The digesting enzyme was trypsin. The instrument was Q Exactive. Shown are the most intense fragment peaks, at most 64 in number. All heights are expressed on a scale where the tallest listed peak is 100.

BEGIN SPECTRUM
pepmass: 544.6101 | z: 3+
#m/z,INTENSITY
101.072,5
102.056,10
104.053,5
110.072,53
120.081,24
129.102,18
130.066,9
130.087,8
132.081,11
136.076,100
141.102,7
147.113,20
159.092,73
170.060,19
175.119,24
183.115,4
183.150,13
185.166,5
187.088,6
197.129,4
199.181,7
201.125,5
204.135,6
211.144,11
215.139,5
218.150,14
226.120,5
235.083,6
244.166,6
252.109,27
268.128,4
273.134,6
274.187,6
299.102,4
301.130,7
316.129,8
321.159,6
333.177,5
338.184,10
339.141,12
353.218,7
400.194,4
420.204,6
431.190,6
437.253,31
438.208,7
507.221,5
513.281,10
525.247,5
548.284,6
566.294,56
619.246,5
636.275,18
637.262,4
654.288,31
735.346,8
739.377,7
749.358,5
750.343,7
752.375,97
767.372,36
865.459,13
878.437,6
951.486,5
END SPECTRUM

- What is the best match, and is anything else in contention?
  {"NHSVSELIWEVYR": "high"}

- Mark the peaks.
  175.119 is y1 +R, 338.184 is y2 +Y, 437.253 is y3 +V, 566.294 is y4 +E, 752.375 is y5 +W, 865.459 is y6 +I, 252.109 is b2 +NH, 339.141 is b3 +S, 438.208 is b4 +V, 525.247 is b5 +S, 654.288 is b6 +E, 767.372 is b7 +L, 321.159 is y2-NH3, 548.284 is y4-H2O, 735.346 is y5-NH3, 235.083 is b2-NH3, 420.204 is b4-H2O, 636.275 is b6-H2O, 637.262 is b6-NH3, 749.358 is b7-H2O, 750.343 is b7-NH3, 739.377 is a7, 316.129 is internal WE, 102.056 is imm(E), 110.072 is imm(H), 136.076 is imm(Y), 159.092 is imm(W)

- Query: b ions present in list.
  b2, b3, b4, b5, b6 and b7.

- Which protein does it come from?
  ATP-dependent helicase/nuclease subunit A (addA, P23478), residues 707 to 719.